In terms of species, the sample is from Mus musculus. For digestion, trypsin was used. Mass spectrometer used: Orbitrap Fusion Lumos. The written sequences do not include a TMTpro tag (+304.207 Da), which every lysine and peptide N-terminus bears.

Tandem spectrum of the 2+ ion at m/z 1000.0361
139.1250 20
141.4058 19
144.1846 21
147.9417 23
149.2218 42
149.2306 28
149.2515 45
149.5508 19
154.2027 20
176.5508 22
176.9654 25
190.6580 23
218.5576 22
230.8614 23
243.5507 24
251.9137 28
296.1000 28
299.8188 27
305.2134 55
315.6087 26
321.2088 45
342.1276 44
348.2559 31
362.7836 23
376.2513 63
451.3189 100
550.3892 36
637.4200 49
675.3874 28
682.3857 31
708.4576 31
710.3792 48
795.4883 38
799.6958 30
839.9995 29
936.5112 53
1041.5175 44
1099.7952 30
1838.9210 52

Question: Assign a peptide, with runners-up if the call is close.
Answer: ANGYTTEYSASVK [99%]

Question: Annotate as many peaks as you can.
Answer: 305.2134: intact tag, 348.2559: a1, 376.2513: b1, 451.3189: y1, 550.3892: y2, 637.4200: y3, 682.3857: a4, 708.4576: y4, 710.3792: b4, 795.4883: y5, 1041.5175: b7